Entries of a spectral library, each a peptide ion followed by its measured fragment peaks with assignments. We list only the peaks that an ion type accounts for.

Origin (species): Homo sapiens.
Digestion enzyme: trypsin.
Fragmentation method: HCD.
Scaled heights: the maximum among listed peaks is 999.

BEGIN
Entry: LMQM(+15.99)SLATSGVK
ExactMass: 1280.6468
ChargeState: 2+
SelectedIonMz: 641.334
m/z,intensidad,asignación
129.103,129,y1-18
130.087,173,y1-17
147.114,250,y1
217.138,680,a2
245.133,186,b2
246.183,55,y2
303.204,77,y3
373.193,163,b3
390.235,340,y4
491.284,563,y5
510.266,208,y10-18^2
562.323,876,y6
675.410,316,y7
744.429,138,y8-18
762.439,999,y8
774.351,58,b7-17
845.477,414,y9-64
909.479,483,y9
973.534,215,y10-64
1020.512,211,y10-17
1037.546,227,y10
END
Conf.: 99%

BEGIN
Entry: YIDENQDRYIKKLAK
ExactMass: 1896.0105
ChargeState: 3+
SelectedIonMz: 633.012
m/z,intensidad,asignación
129.103,144,y1-18
130.087,15,y1-17
136.076,787,immonium Y
147.113,49,y1
218.150,63,y2
249.160,723,a2
277.155,88,b2
331.234,89,y3
370.281,13,int(IKK)
392.185,13,b3
441.318,16,y4-18
459.332,53,y4
510.341,47,y8^2
587.426,18,y5
627.005,13,prec-18^3
627.341,38,prec-17^3
680.383,14,y11-17^2
688.903,61,y11^2
744.428,28,y12-18^2
744.917,14,y12-17^2
753.423,91,y12^2
753.923,102,y12^2 13C
801.934,111,y13-18^2
802.432,147,y13-17^2
810.940,999,y13^2
858.476,28,y14-18^2
858.979,38,y14-17^2
867.481,215,y14^2
1006.460,13,a8
1034.461,55,b8
END
Conf.: 99%